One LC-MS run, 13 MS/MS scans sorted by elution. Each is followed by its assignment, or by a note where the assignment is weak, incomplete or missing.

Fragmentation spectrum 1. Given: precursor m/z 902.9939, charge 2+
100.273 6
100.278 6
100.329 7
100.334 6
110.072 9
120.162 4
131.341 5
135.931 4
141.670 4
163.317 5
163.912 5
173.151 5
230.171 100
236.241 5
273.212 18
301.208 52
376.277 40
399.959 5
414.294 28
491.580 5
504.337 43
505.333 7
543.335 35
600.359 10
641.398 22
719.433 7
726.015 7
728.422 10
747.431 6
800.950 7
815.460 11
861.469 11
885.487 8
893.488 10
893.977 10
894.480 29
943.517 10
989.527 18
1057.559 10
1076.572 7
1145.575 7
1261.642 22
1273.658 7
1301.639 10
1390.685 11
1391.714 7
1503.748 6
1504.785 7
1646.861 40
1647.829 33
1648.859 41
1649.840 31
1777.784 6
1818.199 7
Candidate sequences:
#1 (tmt)-AIEGFNQSSHQK(tmt) as its M+1 isotope (confident, 99%)
Explained intensity: 65%; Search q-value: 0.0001
Fragment assignments:
100.273 6 ?
100.278 6 ?
100.329 7 ?
100.334 6 ?
110.072 9 imm. H
120.162 4 ?
131.341 5 ?
135.931 4 ?
141.670 4 ?
163.317 5 ?
163.912 5 ?
173.151 5 ?
230.171 100 tag ion
236.241 5 ?
273.212 18 a1
301.208 52 b1
376.277 40 y1
399.959 5 ?
414.294 28 b2
491.580 5 ?
504.337 43 y2
505.333 7 ?
543.335 35 b3
600.359 10 b4
641.398 22 y3
719.433 7 a5
726.015 7 ?
728.422 10 y4
747.431 6 b5
800.950 7 ?
815.460 11 y5
861.469 11 b6
885.487 8 ?
893.488 10 p-H2O++
893.977 10 p-NH3++
894.480 29 p-NH3++ 13C
943.517 10 y6
989.527 18 b7
1057.559 10 y7
1076.572 7 b8
1145.575 7 b9-H2O
1261.642 22 y9
1273.658 7 ?
1301.639 10 ?
1390.685 11 y10
1391.714 7 ?
1503.748 6 y11
1504.785 7 ?
1646.861 40 ?
1647.829 33 ?
1648.859 41 ?
1649.840 31 ?
1777.784 6 ?
1818.199 7 ?

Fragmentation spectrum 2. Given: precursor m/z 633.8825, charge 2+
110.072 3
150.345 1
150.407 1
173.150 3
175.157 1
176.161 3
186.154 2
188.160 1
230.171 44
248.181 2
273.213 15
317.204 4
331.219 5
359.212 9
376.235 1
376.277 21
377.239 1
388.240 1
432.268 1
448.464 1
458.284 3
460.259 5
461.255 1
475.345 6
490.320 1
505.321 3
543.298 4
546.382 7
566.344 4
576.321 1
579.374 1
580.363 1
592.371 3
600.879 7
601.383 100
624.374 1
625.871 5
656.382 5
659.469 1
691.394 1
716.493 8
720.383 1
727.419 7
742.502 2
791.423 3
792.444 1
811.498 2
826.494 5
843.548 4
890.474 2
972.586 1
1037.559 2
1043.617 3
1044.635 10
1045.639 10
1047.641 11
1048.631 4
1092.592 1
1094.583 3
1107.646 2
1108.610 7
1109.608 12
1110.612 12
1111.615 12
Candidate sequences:
#1 (tmt)-ETM(ox)LAVK(tmt) as its M+1 isotope (confident, 99%)
Explained intensity: 57%; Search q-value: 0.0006
Fragment assignments:
110.072 3 ?
150.345 1 ?
150.407 1 ?
173.150 3 ?
175.157 1 ?
176.161 3 ?
186.154 2 ?
188.160 1 ?
230.171 44 tag ion
248.181 2 ?
273.213 15 ?
317.204 4 ?
331.219 5 a1
359.212 9 b1
376.235 1 ?
376.277 21 y1
377.239 1 ?
388.240 1 ?
432.268 1 a2
448.464 1 ?
458.284 3 ?
460.259 5 b2
461.255 1 ?
475.345 6 y2
490.320 1 ?
505.321 3 ?
543.298 4 b3-CH4SO
546.382 7 y3
566.344 4 ?
576.321 1 ?
579.374 1 ?
580.363 1 ?
592.371 3 ?
600.879 7 ?
601.383 100 p-CH4SO++
624.374 1 p-H2O++
625.871 5 ?
656.382 5 b4-CH4SO
659.469 1 y4
691.394 1 ?
716.493 8 ?
720.383 1 b4
727.419 7 b5-CH4SO
742.502 2 y5-CH4SO
791.423 3 b5
792.444 1 ?
811.498 2 ?
826.494 5 b6-CH4SO
843.548 4 y6-CH4SO
890.474 2 b6
972.586 1 ?
1037.559 2 ?
1043.617 3 ?
1044.635 10 ?
1045.639 10 ?
1047.641 11 ?
1048.631 4 ?
1092.592 1 ?
1094.583 3 ?
1107.646 2 ?
1108.610 7 ?
1109.608 12 ?
1110.612 12 ?
1111.615 12 ?

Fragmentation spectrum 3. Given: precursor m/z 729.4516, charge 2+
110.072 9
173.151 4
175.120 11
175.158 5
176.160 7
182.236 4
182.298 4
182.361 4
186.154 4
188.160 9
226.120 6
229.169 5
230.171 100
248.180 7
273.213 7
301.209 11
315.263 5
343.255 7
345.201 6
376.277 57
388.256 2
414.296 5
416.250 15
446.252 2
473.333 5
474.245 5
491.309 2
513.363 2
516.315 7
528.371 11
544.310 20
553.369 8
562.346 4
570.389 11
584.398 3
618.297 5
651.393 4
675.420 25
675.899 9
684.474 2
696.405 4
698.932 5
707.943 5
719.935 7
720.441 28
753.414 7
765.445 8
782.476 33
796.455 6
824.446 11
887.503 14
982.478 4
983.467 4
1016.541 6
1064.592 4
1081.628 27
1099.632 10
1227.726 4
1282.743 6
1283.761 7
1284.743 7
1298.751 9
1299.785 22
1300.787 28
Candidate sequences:
#1 (tmt)-ALRPDLADK(tmt) as its M+1 isotope (confident, 99%)
Explained intensity: 51%; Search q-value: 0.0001
Fragment assignments:
110.072 9 ?
173.151 4 ?
175.120 11 ?
175.158 5 ?
176.160 7 ?
182.236 4 ?
182.298 4 ?
182.361 4 ?
186.154 4 ?
188.160 9 ?
226.120 6 ?
229.169 5 ?
230.171 100 tag ion
248.180 7 ?
273.213 7 a1
301.209 11 b1
315.263 5 ?
343.255 7 ?
345.201 6 ?
376.277 57 y1
388.256 2 ?
414.296 5 b2
416.250 15 ?
446.252 2 ?
473.333 5 ?
474.245 5 ?
491.309 2 y2
513.363 2 ?
516.315 7 ?
528.371 11 ?
544.310 20 ?
553.369 8 b3-NH3
562.346 4 y3
570.389 11 b3
584.398 3 ?
618.297 5 ?
651.393 4 ?
675.420 25 y4
675.899 9 ?
684.474 2 ?
696.405 4 ?
698.932 5 ?
707.943 5 ?
719.935 7 p-H2O++
720.441 28 p-NH3++
753.414 7 ?
765.445 8 b5-NH3
782.476 33 b5
796.455 6 ?
824.446 11 ?
887.503 14 y6
982.478 4 ?
983.467 4 ?
1016.541 6 ?
1064.592 4 b8-NH3
1081.628 27 b8
1099.632 10 ?
1227.726 4 ?
1282.743 6 ?
1283.761 7 ?
1284.743 7 ?
1298.751 9 ?
1299.785 22 ?
1300.787 28 ?

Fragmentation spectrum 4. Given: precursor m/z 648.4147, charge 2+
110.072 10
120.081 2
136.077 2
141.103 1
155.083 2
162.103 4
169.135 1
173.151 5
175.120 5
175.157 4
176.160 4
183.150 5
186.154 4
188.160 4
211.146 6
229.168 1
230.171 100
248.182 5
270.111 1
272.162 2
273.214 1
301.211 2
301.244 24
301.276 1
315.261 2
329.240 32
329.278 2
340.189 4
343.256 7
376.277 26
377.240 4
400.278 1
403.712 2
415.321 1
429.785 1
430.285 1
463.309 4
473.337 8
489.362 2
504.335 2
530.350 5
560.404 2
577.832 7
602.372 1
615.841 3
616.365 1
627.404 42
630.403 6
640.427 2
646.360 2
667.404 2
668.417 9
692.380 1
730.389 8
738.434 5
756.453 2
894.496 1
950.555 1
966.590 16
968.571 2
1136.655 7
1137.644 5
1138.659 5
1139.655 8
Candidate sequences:
#1 (tmt)-VPLEPGPK(tmt) as its M+1 isotope (confident, 99%)
Explained intensity: 62%; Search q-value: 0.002
Fragment assignments:
110.072 10 ?
120.081 2 ?
136.077 2 ?
141.103 1 ?
155.083 2 ?
162.103 4 ?
169.135 1 ?
173.151 5 ?
175.120 5 ?
175.157 4 ?
176.160 4 ?
183.150 5 ?
186.154 4 ?
188.160 4 ?
211.146 6 ?
229.168 1 ?
230.171 100 tag ion
248.182 5 ?
270.111 1 ?
272.162 2 ?
273.214 1 ?
301.211 2 ?
301.244 24 a1
301.276 1 ?
315.261 2 ?
329.240 32 b1
329.278 2 ?
340.189 4 internal-PLE
343.256 7 ?
376.277 26 y1
377.240 4 ?
400.278 1 ?
403.712 2 ?
415.321 1 ?
429.785 1 ?
430.285 1 ?
463.309 4 ?
473.337 8 y2
489.362 2 ?
504.335 2 ?
530.350 5 y3
560.404 2 ?
577.832 7 ?
602.372 1 ?
615.841 3 ?
616.365 1 ?
627.404 42 y4
630.403 6 ?
640.427 2 a4
646.360 2 ?
667.404 2 ?
668.417 9 b4
692.380 1 ?
730.389 8 ?
738.434 5 y5-H2O
756.453 2 y5
894.496 1 ?
950.555 1 ?
966.590 16 y7
968.571 2 ?
1136.655 7 ?
1137.644 5 ?
1138.659 5 ?
1139.655 8 ?

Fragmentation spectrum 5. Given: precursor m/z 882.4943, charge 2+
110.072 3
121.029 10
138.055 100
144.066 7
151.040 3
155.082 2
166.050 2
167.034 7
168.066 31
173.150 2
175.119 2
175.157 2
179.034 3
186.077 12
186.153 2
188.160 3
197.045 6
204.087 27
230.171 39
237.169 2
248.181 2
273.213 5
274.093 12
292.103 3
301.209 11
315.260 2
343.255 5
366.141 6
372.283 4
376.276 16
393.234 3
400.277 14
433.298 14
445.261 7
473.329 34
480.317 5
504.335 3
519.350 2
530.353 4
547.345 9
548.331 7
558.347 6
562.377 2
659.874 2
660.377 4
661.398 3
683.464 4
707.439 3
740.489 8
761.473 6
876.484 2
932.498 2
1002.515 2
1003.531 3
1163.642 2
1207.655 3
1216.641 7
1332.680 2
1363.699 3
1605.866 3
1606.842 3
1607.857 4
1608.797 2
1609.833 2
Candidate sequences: no reliable match

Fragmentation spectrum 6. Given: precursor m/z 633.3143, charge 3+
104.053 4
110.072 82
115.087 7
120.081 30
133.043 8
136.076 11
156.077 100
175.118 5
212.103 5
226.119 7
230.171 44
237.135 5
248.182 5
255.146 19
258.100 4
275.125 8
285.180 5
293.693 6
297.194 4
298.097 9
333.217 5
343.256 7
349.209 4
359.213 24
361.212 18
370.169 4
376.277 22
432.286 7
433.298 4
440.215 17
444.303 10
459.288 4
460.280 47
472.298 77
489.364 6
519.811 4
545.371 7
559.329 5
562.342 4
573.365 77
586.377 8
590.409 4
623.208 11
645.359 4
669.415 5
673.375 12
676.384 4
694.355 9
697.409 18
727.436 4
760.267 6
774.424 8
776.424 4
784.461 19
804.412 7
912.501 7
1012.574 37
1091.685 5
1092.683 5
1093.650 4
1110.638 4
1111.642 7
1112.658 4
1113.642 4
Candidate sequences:
#1 (tmt)-ELPQASGLLHHC(cam)C(cam)F (likely, 80%)
Fragment assignments:
104.053 4 ?
110.072 82 imm. H
115.087 7 ?
120.081 30 imm. F
133.043 8 imm. C(cam)
136.076 11 ?
156.077 100 ?
175.118 5 ?
212.103 5 ?
226.119 7 ?
230.171 44 tag ion
237.135 5 ?
248.182 5 ?
255.146 19 ?
258.100 4 ?
275.125 8 ?
285.180 5 ?
293.693 6 ?
297.194 4 ?
298.097 9 ?
333.217 5 ?
343.256 7 ?
349.209 4 ?
359.213 24 b1
361.212 18 ?
370.169 4 ?
376.277 22 ?
432.286 7 ?
433.298 4 ?
440.215 17 ?
444.303 10 a2
459.288 4 ?
460.280 47 ?
472.298 77 b2
489.364 6 ?
519.811 4 ?
545.371 7 ?
559.329 5 ?
562.342 4 ?
573.365 77 ?
586.377 8 ?
590.409 4 ?
623.208 11 y4
645.359 4 ?
669.415 5 a4
673.375 12 ?
676.384 4 ?
694.355 9 ?
697.409 18 b4
727.436 4 ?
760.267 6 y5
774.424 8 ?
776.424 4 ?
784.461 19 ?
804.412 7 ?
912.501 7 b7
1012.574 37 ?
1091.685 5 ?
1092.683 5 ?
1093.650 4 ?
1110.638 4 ?
1111.642 7 ?
1112.658 4 ?
1113.642 4 ?

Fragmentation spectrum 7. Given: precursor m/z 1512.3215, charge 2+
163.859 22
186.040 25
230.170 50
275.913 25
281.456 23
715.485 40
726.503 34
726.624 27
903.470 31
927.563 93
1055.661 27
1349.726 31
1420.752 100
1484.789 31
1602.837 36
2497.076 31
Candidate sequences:
#1 (tmt)-QK(tmt)PDGVFQEDAPVIHQEMIGGLR as its M+1 isotope (possible, 60%)
Fragment assignments:
163.859 22 ?
186.040 25 ?
230.170 50 tag ion
275.913 25 ?
281.456 23 ?
715.485 40 b2
726.503 34 ?
726.624 27 ?
903.470 31 y8
927.563 93 b4
1055.661 27 ?
1349.726 31 y12
1420.752 100 y13
1484.789 31 ?
1602.837 36 b10
2497.076 31 ?

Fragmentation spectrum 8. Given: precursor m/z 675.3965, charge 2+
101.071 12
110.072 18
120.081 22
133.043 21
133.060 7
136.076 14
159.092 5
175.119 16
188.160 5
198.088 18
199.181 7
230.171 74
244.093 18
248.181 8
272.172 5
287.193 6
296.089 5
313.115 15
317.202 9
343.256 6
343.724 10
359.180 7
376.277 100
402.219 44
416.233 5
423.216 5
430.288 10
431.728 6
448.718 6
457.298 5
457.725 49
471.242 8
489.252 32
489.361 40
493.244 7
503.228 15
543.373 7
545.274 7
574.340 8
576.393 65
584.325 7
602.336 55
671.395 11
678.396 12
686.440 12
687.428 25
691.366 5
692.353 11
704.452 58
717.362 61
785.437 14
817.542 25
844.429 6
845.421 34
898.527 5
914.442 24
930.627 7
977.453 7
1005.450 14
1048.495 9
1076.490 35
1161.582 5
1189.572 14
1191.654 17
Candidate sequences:
#1 (tmt)-GGIVDNILYR as its M+1 isotope (likely, 80%)
Fragment assignments:
101.071 12 ?
110.072 18 ?
120.081 22 ?
133.043 21 ?
133.060 7 ?
136.076 14 imm. Y
159.092 5 ?
175.119 16 y1
188.160 5 ?
198.088 18 ?
199.181 7 ?
230.171 74 tag ion
244.093 18 ?
248.181 8 ?
272.172 5 ?
287.193 6 b1
296.089 5 ?
313.115 15 ?
317.202 9 ?
343.256 6 ?
343.724 10 ?
359.180 7 ?
376.277 100 ?
402.219 44 ?
416.233 5 ?
423.216 5 ?
430.288 10 ?
431.728 6 ?
448.718 6 ?
457.298 5 b3
457.725 49 ?
471.242 8 ?
489.252 32 ?
489.361 40 ?
493.244 7 ?
503.228 15 ?
543.373 7 ?
545.274 7 ?
574.340 8 ?
576.393 65 ?
584.325 7 ?
602.336 55 ?
671.395 11 b5
678.396 12 y5
686.440 12 ?
687.428 25 ?
691.366 5 ?
692.353 11 ?
704.452 58 ?
717.362 61 ?
785.437 14 b6
817.542 25 ?
844.429 6 ?
845.421 34 ?
898.527 5 b7
914.442 24 ?
930.627 7 ?
977.453 7 ?
1005.450 14 ?
1048.495 9 ?
1076.490 35 ?
1161.582 5 ?
1189.572 14 ?
1191.654 17 ?

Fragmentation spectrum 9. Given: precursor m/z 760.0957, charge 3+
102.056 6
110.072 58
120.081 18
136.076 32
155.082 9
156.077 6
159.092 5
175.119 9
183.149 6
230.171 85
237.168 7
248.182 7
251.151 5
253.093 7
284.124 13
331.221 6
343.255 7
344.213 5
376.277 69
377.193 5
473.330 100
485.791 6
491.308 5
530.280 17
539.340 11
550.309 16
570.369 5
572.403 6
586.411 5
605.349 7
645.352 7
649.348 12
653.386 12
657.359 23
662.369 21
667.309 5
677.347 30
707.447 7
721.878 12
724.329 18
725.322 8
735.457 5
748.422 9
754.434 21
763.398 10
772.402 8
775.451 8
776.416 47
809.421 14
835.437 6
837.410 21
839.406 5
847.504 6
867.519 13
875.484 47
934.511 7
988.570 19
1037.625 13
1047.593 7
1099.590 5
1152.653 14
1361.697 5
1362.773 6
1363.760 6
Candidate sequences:
#1 (tmt)-GNEFVVIHN(deam)GIITNYK(tmt) as its M+1 isotope (probable, 90%)
Explained intensity: 55%
Fragment assignments:
102.056 6 imm. E
110.072 58 imm. H
120.081 18 imm. F
136.076 32 imm. Y
155.082 9 ?
156.077 6 ?
159.092 5 ?
175.119 9 ?
183.149 6 ?
230.171 85 tag ion
237.168 7 ?
248.182 7 ?
251.151 5 internal-IH
253.093 7 internal-HN(deam)
284.124 13 ?
331.221 6 ?
343.255 7 ?
344.213 5 ?
376.277 69 y1
377.193 5 ?
473.330 100 ?
485.791 6 ?
491.308 5 ?
530.280 17 b3
539.340 11 y2
550.309 16 ?
570.369 5 ?
572.403 6 ?
586.411 5 ?
605.349 7 ?
645.352 7 y9++
649.348 12 b10++
653.386 12 y3
657.359 23 ?
662.369 21 ?
667.309 5 ?
677.347 30 b4
707.447 7 ?
721.878 12 ?
724.329 18 ?
725.322 8 ?
735.457 5 ?
748.422 9 a5
754.434 21 y4
763.398 10 ?
772.402 8 ?
775.451 8 ?
776.416 47 b5
809.421 14 ?
835.437 6 ?
837.410 21 ?
839.406 5 ?
847.504 6 ?
867.519 13 y5
875.484 47 b6
934.511 7 ?
988.570 19 b7
1037.625 13 y7
1047.593 7 ?
1099.590 5 ?
1152.653 14 y8
1361.697 5 ?
1362.773 6 ?
1363.760 6 ?

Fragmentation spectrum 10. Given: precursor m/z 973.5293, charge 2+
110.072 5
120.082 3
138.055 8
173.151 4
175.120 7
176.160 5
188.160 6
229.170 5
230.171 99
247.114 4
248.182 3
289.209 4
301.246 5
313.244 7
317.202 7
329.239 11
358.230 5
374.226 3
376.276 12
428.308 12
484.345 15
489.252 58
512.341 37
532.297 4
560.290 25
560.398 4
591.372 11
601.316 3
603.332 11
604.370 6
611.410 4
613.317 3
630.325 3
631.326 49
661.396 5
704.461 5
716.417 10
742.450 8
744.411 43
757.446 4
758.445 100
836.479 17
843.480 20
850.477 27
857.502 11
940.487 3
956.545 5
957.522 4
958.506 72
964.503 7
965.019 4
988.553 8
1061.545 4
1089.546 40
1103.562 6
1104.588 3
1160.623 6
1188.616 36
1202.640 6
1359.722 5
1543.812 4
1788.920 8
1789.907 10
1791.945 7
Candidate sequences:
#1 (tmt)-SGDAAIVDMVPGK(tmt)PM (confident, 99%)
Explained intensity: 75%; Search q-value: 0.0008
Fragment assignments:
110.072 5 ?
120.082 3 ?
138.055 8 ?
173.151 4 ?
175.120 7 ?
176.160 5 ?
188.160 6 ?
229.170 5 ?
230.171 99 tag ion
247.114 4 y2
248.182 3 ?
289.209 4 a1
301.246 5 ?
313.244 7 ?
317.202 7 b1
329.239 11 ?
358.230 5 ?
374.226 3 b2
376.276 12 ?
428.308 12 ?
484.345 15 ?
489.252 58 b3
512.341 37 internal-PGK(tmt)
532.297 4 a4
560.290 25 b4
560.398 4 ?
591.372 11 ?
601.316 3 ?
603.332 11 a5
604.370 6 y3
611.410 4 internal-VPGK(tmt)
613.317 3 b5-H2O
630.325 3 ?
631.326 49 b5
661.396 5 y4
704.461 5 ?
716.417 10 a6
742.450 8 ?
744.411 43 b6
757.446 4 ?
758.445 100 y5
836.479 17 ?
843.480 20 b7
850.477 27 b13++
857.502 11 ?
940.487 3 b8-H2O
956.545 5 ?
957.522 4 ?
958.506 72 b8
964.503 7 ?
965.019 4 p-NH3++
988.553 8 y7
1061.545 4 a9
1089.546 40 b9
1103.562 6 ?
1104.588 3 ?
1160.623 6 a10
1188.616 36 b10
1202.640 6 y9
1359.722 5 ?
1543.812 4 ?
1788.920 8 ?
1789.907 10 ?
1791.945 7 ?

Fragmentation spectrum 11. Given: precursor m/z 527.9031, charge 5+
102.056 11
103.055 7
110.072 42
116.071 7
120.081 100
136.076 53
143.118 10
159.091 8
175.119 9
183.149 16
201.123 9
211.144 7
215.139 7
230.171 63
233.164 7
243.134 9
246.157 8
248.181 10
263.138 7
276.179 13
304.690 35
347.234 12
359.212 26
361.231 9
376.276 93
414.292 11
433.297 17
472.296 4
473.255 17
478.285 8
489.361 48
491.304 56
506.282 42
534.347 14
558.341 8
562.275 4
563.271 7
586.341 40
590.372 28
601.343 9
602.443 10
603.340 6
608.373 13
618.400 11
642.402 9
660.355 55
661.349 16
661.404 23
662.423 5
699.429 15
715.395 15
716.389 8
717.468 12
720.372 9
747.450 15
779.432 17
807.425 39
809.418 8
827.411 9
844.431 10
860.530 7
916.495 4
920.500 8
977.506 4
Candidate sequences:
#1 (tmt)-EFPGFLENQK(tmt)DPLAVDK(tmt) as its M+1 isotope (confident, 98%)
Explained intensity: 52%; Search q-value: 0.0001
Fragment assignments:
102.056 11 imm. E
103.055 7 ?
110.072 42 ?
116.071 7 ?
120.081 100 imm. F
136.076 53 ?
143.118 10 ?
159.091 8 ?
175.119 9 ?
183.149 16 internal-PL-CO
201.123 9 ?
211.144 7 internal-PL
215.139 7 internal-LE-CO
230.171 63 tag ion
233.164 7 ?
243.134 9 internal-LE
246.157 8 y2++
248.181 10 ?
263.138 7 ?
276.179 13 ?
304.690 35 ?
347.234 12 ?
359.212 26 b1
361.231 9 ?
376.276 93 y1
414.292 11 ?
433.297 17 ?
472.296 4 ?
473.255 17 ?
478.285 8 a2
489.361 48 ?
491.304 56 y2
506.282 42 b2
534.347 14 ?
558.341 8 ?
562.275 4 ?
563.271 7 ?
586.341 40 ?
590.372 28 y3
601.343 9 ?
602.443 10 ?
603.340 6 b3
608.373 13 ?
618.400 11 ?
642.402 9 ?
660.355 55 b4
661.349 16 ?
661.404 23 y4
662.423 5 ?
699.429 15 ?
715.395 15 internal-NQK(tmt)D
716.389 8 ?
717.468 12 ?
720.372 9 ?
747.450 15 ?
779.432 17 a5
807.425 39 b5
809.418 8 ?
827.411 9 ?
844.431 10 ?
860.530 7 ?
916.495 4 ?
920.500 8 b6
977.506 4 ?

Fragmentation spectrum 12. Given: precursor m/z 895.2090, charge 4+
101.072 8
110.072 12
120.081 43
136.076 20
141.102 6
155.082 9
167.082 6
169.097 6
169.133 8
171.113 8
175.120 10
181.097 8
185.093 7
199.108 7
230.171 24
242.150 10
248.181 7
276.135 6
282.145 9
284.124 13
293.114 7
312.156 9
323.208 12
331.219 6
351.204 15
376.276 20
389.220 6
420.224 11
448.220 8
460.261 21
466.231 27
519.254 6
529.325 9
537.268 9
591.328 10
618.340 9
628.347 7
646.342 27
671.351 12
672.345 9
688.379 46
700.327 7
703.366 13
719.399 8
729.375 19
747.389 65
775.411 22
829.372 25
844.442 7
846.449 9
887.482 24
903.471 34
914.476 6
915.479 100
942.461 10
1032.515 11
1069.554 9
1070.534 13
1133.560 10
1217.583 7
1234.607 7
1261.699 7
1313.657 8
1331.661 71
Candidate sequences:
#1 (tmt)-TEWTPAPGPVDAYEIQFIPTTEGASPPFTAR as its M+2 isotope (confident, 98%)
Explained intensity: 81%; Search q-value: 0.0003
Fragment assignments:
101.072 8 imm. Q
110.072 12 ?
120.081 43 imm. F
136.076 20 imm. Y
141.102 6 internal-PA-CO
155.082 9 internal-PG
167.082 6 internal-SP-H2O
169.097 6 internal-PA
169.133 8 ?
171.113 8 internal-TP-CO
175.120 10 y1
181.097 8 internal-TP-H2O
185.093 7 internal-SP
199.108 7 internal-TP
230.171 24 tag ion
242.150 10 internal-IQ
248.181 7 ?
276.135 6 internal-QF
282.145 9 internal-SPP
284.124 13 ?
293.114 7 internal-YE
312.156 9 internal-PVD
323.208 12 ?
331.219 6 b1
351.204 15 internal-PGPV
376.276 20 ?
389.220 6 internal-IQF
420.224 11 internal-PAPGP
448.220 8 ?
460.261 21 b2
466.231 27 internal-PGPVD
519.254 6 ?
529.325 9 ?
537.268 9 internal-PGPVDA
591.328 10 y5
618.340 9 a3
628.347 7 ?
646.342 27 b3
671.351 12 y6-NH3
672.345 9 ?
688.379 46 y6
700.327 7 ?
703.366 13 ?
719.399 8 a4
729.375 19 b4-H2O
747.389 65 b4
775.411 22 y7
829.372 25 ?
844.442 7 b5
846.449 9 y8
887.482 24 a6
903.471 34 y9
914.476 6 ?
915.479 100 b6
942.461 10 ?
1032.515 11 y10
1069.554 9 b8
1070.534 13 ?
1133.560 10 y11
1217.583 7 y12-NH3
1234.607 7 y12
1261.699 7 ?
1313.657 8 y13-H2O
1331.661 71 y13

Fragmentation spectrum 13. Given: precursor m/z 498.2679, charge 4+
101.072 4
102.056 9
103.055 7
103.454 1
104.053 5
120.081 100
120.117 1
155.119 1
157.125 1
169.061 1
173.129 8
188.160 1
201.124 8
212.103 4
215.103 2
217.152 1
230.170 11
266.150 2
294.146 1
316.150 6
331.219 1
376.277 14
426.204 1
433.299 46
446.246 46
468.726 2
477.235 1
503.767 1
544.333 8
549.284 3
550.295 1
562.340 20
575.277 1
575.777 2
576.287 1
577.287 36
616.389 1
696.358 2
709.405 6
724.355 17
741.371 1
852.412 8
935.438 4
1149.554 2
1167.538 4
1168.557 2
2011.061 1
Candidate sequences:
#1 (tmt)-TDMFQTVDLFEGK(tmt) as its M+1 isotope (confident, 99%)
Explained intensity: 88%; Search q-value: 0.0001
Fragment assignments:
101.072 4 imm. Q
102.056 9 imm. E
103.055 7 ?
103.454 1 ?
104.053 5 imm. M
120.081 100 imm. F
120.117 1 ?
155.119 1 ?
157.125 1 ?
169.061 1 ?
173.129 8 internal-TV-CO
188.160 1 ?
201.124 8 internal-TV
212.103 4 ?
215.103 2 internal-VD
217.152 1 y2++
230.170 11 tag ion
266.150 2 ?
294.146 1 ?
316.150 6 internal-TVD
331.219 1 b1
376.277 14 y1
426.204 1 ?
433.299 46 y2
446.246 46 b2
468.726 2 ?
477.235 1 ?
503.767 1 ?
544.333 8 y3-H2O
549.284 3 ?
550.295 1 ?
562.340 20 y3
575.277 1 ?
575.777 2 ?
576.287 1 ?
577.287 36 b3
616.389 1 ?
696.358 2 a4
709.405 6 y4
724.355 17 b4
741.371 1 ?
852.412 8 b5
935.438 4 ?
1149.554 2 b8-H2O
1167.538 4 ?
1168.557 2 ?
2011.061 1 ?

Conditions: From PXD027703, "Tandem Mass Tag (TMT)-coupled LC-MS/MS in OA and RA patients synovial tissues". Taxon: Homo sapiens. Sample conditions: run type: fraction series; material: synovial tissue; mixed groups: rheumatoid arthritis pools and osteoarthritis pools; extract: high pH reversed-phase peptide fraction. The digest was prepared with trypsin. Instrument and fragmentation method: Q Exactive, HCD.